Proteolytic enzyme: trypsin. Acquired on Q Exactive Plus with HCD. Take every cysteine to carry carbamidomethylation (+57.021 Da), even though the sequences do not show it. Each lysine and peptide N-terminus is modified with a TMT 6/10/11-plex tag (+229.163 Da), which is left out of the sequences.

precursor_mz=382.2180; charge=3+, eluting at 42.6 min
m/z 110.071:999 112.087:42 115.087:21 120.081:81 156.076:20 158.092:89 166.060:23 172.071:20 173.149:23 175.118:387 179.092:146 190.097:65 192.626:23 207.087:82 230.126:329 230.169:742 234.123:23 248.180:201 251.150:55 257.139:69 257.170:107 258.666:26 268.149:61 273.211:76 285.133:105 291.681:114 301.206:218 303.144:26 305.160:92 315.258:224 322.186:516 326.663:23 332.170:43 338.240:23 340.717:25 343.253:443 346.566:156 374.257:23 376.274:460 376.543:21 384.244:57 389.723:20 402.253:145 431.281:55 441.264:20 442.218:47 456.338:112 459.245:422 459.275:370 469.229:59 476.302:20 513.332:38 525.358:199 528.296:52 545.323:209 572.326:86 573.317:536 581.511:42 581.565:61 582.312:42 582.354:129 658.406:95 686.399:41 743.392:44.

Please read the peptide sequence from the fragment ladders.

In neutral form, the 3+ precursor at m/z 382.2180 has a mass of 1143.632 Da.

y series, read from the C-terminus, starting from water plus a proton (19.018):
y1 175.118: +156.100 = R
y2 322.186: +147.068 = F
y3 459.245: +137.059 = H
y4 572.326: +113.081 = L/I
y6 743.392: +171.066 = a gap that could be G + N
Subtracting the last y ion from MH+: 401.25 = a gap that could be A + T, after taking off the terminal +229.16

b ions, from the N-terminus, starting at a proton (1.007):
b1 301.206: +300.199 = A with the terminal +229.16
b2 402.253: +101.047 = T
b3 459.275: +57.022 = G
b4 573.317: +114.042 = N
b5 686.399: +113.082 = L/I
What is left from the last b ion to MH+ less water: 440.23 = an unresolved gap

Sequence matched: ATGNLHFR (theoretical mass 1143.635 Da). Note that the steps do not separate L from I.

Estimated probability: 0.99
Peak assignments: 110.071 (imm H) | 112.087 (imm R-NH3) | 120.081 (imm F) | 158.092 (y1-NH3) | 172.071 (int. GN) | 175.118 (y1) | 230.126 (y3 2+) | 230.169 (intact tag) | 251.150 (int. LH) | 257.139 (int. HF-CO) | 273.211 (a1) | 285.133 (int. HF) | 301.206 (b1) | 305.160 (y2-NH3) | 322.186 (y2) | 374.257 (a2) | 376.543 (prec-NH3 3+) | 384.244 (b2-H2O) | 402.253 (b2) | 431.281 (a3) | 441.264 (b3-H2O) | 442.218 (y3-NH3) | 459.245 (y3) | 459.275 (b3) | 545.323 (a4) | 572.326 (y4) | 573.317 (b4) | 658.406 (a5) | 686.399 (b5) | 743.392 (y6)